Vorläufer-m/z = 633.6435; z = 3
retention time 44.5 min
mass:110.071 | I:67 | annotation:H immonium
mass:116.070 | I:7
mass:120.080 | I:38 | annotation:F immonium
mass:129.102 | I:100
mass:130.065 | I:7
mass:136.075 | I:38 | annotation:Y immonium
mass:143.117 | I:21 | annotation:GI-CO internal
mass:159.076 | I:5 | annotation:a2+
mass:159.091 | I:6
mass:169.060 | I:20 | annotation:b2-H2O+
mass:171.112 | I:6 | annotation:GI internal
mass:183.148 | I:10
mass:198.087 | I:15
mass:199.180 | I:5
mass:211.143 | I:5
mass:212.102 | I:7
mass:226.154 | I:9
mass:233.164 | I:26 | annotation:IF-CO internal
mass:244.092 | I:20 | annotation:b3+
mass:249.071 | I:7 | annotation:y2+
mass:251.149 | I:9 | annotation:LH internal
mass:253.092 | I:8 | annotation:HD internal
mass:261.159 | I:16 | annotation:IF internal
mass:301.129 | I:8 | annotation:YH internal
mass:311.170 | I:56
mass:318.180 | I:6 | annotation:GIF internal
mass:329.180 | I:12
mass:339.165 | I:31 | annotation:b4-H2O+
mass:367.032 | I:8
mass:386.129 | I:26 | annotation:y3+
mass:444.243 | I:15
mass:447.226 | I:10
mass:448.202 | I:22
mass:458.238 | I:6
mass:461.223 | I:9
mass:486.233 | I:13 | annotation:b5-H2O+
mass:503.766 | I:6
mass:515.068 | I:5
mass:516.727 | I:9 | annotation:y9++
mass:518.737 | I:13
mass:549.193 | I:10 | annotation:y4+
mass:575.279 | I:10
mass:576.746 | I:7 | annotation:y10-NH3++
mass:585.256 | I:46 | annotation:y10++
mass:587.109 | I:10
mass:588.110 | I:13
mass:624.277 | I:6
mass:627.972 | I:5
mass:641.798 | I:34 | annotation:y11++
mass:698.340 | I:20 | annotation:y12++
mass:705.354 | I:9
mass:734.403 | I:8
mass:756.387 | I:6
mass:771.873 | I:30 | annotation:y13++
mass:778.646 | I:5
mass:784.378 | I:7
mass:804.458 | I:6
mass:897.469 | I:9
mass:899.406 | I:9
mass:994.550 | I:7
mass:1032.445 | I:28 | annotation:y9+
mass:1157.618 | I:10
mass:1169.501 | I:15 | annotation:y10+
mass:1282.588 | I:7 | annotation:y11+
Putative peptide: EGGIFILHGNRGVYHDD
Match probability: 0.99
Modified residues: none; Formula: C84H123N25O26; Precursor mass error: +0.8 ppm; Matched intensity: 56%; Bond coverage: 9 of 16; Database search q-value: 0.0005; Protein: Glucoside xylosyltransferase 1 (GXYLT1, Q4G148); Species: Homo sapiens; Measured neutral mass: 1897.909 Da

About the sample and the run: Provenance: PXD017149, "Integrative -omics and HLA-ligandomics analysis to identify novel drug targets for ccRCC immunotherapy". Sample source (organism): Homo sapiens. The sample: material: tumor tissue; clinical group: clear cell renal cell carcinoma; extract: HLA class II peptides (Tü39 and L243 immunoprecipitation). Was there a digestion step? No, the peptides were measured without protease treatment. The measurements used LTQ Orbitrap as the mass spectrometer and HCD for fragmentation.